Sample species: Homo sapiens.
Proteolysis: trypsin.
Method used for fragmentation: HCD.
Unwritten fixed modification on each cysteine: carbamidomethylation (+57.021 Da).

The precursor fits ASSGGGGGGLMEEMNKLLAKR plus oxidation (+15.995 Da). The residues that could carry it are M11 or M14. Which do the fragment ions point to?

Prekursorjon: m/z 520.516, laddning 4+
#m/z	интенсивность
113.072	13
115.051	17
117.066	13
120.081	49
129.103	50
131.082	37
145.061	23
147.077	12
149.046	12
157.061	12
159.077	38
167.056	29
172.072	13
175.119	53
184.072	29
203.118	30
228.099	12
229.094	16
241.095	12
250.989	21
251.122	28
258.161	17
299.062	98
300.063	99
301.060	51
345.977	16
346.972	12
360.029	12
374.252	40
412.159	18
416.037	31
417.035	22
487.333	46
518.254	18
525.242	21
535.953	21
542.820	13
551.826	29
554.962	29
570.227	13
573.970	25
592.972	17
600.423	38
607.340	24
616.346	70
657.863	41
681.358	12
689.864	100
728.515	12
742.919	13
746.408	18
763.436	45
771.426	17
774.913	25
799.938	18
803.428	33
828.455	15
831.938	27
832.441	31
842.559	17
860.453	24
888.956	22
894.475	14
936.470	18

Modified at M11: ASSGGGGGGLM(+15.99)EEMNKLLAKR. Judged by y9++ at 551.826 and y10++ at 616.346, the fit is to M11 and not to M14.

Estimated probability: 99%
Marked peaks:
- y1+, 175.119
- y3+, 374.252
- y4+, 487.333
- y5+, 600.423
- y6+, 728.515
- y7+, 842.559
- y9++, 551.826
- y10++, 616.346
- y11++, 689.864
- y12++, 746.408
- y13++, 774.913
- y14++, 803.428
- y14+++, 535.953
- y15++, 831.938
- y15+++, 554.962
- y16++, 860.453
- y16+++, 573.970
- y17++, 888.956
- y17+++, 592.972
- b2+, 159.077
- y9-H2O++, 542.820
- y10-H2O++, 607.340
- y11-CH4SO++, 657.863
- y11-NH3++, 681.358
- y13-CH4SO++, 742.919
- y14-CH4SO++, 771.426
- y15-CH4SO++, 799.938
- y16-CH4SO++, 828.455
- b3-H2O+, 228.099
- b9-H2O+, 570.227
- a2+, 131.082
- int(GG), 115.051
- int(SG-CO), 117.066
- int(SG), 145.061
- int(GGG), 172.072
- int(GGGG), 229.094
- y15++ M+1, 832.441